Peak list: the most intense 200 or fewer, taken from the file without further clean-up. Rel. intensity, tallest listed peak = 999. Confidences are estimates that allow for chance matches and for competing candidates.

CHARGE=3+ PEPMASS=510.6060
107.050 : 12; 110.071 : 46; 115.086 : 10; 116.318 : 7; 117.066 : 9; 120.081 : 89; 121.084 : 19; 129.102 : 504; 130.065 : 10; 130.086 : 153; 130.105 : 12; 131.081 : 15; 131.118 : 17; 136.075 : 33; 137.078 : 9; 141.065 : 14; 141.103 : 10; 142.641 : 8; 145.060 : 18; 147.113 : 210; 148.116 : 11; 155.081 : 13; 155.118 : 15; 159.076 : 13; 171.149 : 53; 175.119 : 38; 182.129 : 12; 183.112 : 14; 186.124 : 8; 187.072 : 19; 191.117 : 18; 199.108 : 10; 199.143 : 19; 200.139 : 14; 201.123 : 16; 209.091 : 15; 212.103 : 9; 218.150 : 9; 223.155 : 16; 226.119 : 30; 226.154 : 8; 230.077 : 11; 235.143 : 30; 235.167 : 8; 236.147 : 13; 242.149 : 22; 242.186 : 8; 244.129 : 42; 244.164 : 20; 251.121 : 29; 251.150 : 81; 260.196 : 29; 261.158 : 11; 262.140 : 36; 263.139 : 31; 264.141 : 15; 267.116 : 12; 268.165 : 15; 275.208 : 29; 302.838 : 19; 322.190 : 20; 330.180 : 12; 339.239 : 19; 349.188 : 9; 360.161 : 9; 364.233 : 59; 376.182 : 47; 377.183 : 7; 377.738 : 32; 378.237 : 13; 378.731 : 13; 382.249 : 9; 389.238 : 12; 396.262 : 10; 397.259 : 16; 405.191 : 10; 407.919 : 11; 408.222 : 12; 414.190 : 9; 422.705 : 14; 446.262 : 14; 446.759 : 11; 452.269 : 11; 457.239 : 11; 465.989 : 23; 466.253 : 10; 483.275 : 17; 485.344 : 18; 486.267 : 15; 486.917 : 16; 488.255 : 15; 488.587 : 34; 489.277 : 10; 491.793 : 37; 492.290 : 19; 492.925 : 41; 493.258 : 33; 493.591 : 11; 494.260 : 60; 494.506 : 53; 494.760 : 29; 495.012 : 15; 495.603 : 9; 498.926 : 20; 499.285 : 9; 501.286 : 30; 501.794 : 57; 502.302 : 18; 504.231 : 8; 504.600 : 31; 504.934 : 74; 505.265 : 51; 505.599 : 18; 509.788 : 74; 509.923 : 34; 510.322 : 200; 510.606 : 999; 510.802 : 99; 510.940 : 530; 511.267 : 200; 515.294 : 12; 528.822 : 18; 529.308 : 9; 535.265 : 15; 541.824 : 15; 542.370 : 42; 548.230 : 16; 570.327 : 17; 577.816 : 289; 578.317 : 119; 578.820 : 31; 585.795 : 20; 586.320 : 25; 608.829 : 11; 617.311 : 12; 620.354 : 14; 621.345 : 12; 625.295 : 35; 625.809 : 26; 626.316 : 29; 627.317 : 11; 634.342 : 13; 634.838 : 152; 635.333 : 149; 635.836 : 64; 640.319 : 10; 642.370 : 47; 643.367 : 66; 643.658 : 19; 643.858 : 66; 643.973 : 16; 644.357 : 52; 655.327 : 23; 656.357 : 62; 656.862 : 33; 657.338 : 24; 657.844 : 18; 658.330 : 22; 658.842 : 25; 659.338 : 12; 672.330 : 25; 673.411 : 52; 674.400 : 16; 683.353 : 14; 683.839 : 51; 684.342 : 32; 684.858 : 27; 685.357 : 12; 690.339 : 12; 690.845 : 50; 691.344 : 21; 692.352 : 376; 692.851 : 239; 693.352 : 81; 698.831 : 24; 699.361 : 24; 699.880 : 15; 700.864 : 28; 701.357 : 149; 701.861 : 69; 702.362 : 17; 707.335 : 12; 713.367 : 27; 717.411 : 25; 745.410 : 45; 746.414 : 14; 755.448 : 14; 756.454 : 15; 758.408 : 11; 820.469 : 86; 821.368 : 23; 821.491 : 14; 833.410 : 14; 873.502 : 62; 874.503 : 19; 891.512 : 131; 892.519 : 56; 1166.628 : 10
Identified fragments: prec+++ (510.606), prec+++ M+1 (510.940), y1-H2O (129.102), b13++ (692.352), b11++ (577.816), b13++ M+1 (692.851), y1 (147.113), y1-NH3 (130.086), b12++ (634.838), b11++ M+1 (578.317), b13++ M+2 (693.352), prec-NH3+++ (504.934), b13-NH3++ (683.839), prec-NH3+++ M+1 (505.265), y3 (376.182), b3 (244.129), b9++ (491.793), y2 (262.140), b13-NH3++ M+1 (684.342), b7++ (377.738), b11++ M+2 (578.820), prec-H2O+++ (504.600), b3-H2O (226.119), y12-NH3++ (684.858), y10-NH3++ (585.795), b9++ M+1 (492.290), b2 (145.060), prec-NH3+++ M+2 (505.599), b9-NH3++ (483.275), y5 (548.230), b13-H2O++ (683.353), b7++ M+1 (378.237), y1-H2O M+1 (130.105), y12-NH3++ M+1 (685.357), y1 M+1 (148.116), a2 (117.066), y3 M+1 (377.183)
ID: SGVVRVRVEGDNDK
Estimated probability: 0.99
Formula: C62H108N22O23
Monoisotopic mass: 1528.7958 Da
Precursor mass error: +0.3 ppm
Share of listed intensity explained: 49%
Bonds covered: 7 of 13
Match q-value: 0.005
Source protein: RNA-binding protein FXR2 (Fxr2, Q9WVR4)
Location: 321-334
Order taken from the database: S1-G2, V4-R7, V8-E9, G10-D11

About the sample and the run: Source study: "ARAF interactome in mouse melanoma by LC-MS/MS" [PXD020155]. The sample analysed here came from Mus musculus. The digestion used trypsin. The instrument was Q Exactive HF-X, and the fragmentation method was HCD.